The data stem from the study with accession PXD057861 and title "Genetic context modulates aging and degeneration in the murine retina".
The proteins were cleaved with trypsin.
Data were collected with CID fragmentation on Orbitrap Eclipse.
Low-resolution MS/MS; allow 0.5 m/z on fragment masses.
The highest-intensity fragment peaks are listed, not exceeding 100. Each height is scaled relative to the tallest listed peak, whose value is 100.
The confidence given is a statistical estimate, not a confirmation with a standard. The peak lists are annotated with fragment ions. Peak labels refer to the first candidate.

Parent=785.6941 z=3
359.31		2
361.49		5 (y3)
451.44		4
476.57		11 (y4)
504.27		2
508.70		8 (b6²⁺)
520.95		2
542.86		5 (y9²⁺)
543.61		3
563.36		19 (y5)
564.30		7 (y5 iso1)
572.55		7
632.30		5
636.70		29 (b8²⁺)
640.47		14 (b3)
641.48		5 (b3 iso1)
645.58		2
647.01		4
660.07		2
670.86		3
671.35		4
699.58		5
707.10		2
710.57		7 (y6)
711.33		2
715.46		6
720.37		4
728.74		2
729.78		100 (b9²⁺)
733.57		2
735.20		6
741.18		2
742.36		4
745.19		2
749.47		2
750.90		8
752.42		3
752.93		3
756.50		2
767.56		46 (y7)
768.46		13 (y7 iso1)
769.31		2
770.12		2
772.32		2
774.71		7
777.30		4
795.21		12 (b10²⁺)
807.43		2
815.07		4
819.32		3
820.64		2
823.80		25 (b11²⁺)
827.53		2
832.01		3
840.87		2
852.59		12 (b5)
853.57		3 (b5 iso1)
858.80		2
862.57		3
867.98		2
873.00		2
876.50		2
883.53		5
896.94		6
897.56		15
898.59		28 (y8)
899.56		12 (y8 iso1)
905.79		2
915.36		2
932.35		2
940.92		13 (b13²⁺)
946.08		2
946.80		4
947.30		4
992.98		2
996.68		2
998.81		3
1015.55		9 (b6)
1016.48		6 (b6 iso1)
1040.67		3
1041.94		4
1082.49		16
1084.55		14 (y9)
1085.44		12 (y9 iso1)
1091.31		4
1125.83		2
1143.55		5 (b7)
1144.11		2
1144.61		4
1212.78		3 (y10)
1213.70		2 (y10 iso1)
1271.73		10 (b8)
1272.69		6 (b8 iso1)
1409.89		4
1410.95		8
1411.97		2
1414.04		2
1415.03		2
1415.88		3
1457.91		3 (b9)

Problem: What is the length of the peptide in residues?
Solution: A total of 17 residues.

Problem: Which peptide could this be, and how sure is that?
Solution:
- [+304.2071]-GDYPDYQQWMGFSDSVR, very high

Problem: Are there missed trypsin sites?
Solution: No missed cleavages.

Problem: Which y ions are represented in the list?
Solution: y3, y4, y5, y6, y7, y8, y9 and y10.

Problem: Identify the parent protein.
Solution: Gamma-crystallin F (Crygf, Q9CXV3), residues 61 to 77 (shared; other genes: 2).

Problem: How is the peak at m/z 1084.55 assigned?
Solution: mz=1084.55; ion=y9; description=the last 9 residues (WMGFSDSVR), charge 1+